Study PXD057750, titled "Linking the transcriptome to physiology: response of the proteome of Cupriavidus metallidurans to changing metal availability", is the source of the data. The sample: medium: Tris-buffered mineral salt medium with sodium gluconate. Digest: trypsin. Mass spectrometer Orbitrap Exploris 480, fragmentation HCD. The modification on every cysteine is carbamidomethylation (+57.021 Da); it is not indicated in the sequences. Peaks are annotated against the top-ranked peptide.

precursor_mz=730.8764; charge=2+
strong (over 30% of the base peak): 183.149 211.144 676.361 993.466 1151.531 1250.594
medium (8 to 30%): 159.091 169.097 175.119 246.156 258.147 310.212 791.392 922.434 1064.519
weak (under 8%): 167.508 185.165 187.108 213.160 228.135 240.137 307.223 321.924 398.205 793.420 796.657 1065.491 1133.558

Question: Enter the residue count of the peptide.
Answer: 14 amino acid residues.

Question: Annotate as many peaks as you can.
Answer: 175.119: y(1) +R; 246.156: y(2) +A; 676.361: y(6); 791.392: y(7) +D; 922.434: y(8) +M; 993.466: y(9) +A; 1064.519: y(10) +A; 1151.531: y(11) +S; 1250.594: y(12) +V; 211.144: b(2) +PL; 310.212: b(3) +V; 183.149: a(2); 169.097: internal-VS-H2O; 185.165: internal-LV-CO; 187.108: internal-VS; 213.160: internal-LV; 258.147: internal-VSA

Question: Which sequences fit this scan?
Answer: {"PLVSAAMDTVTEAR": "99%"}

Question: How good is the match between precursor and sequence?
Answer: Calc. m/z 730.8743, error +2.9 ppm.

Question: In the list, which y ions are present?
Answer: y1, y2, y6, y7, y8, y9, y10, y11 and y12.